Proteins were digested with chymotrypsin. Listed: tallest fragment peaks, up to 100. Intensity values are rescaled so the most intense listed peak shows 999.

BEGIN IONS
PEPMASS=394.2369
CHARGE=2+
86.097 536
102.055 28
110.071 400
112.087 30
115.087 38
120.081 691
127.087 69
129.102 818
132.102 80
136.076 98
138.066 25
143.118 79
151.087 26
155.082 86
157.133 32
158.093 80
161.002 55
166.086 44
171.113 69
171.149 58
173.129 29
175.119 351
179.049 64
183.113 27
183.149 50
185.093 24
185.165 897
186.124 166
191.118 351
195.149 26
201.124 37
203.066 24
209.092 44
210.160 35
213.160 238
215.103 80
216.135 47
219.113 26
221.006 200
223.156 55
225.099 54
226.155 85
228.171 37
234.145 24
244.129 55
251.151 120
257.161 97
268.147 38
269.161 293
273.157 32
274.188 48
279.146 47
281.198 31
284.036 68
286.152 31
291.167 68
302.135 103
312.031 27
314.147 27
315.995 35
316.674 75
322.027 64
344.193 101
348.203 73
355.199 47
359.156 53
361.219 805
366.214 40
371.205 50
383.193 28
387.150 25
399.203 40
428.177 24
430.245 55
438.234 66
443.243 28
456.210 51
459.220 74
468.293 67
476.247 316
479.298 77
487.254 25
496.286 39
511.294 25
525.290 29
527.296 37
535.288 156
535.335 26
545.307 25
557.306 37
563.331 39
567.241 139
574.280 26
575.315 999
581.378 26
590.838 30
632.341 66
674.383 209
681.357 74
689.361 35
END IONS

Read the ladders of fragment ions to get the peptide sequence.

For precursor m/z 394.2369 and charge 2+: neutral mass 786.459 Da.

y ions read from the C-terminal end; the starting point is water plus a proton (19.018):
y1 175.119: +156.101 = R
y2 274.188: +99.069 = V
y3 361.219: +87.031 = S
y4 476.247: +115.028 = D
y5 575.315: +99.068 = V
y6 674.383: +99.068 = V
Last y -> MH+ (whole peptide): 113.08 = L/I

This spectrum was matched to LVVDSVR, which has a computed mass of 786.460 Da. Caveat: nothing in these steps tells L from I.

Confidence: firm, 99%
Peak assignments: 175.119 y1 | 274.188 y2 | 361.219 y3 | 476.247 y4 | 575.315 y5 | 674.383 y6 | 213.160 b2 | 158.093 y1-NH3 | 257.161 y2-NH3 | 344.193 y3-NH3 | 459.220 y4-NH3 | 557.306 y5-H2O | 195.149 b2-H2O | 185.165 a2 | 203.066 DS internal | 215.103 VD internal | 302.135 VDS internal | 86.097 L/I immonium | 112.087 R-NH3 immonium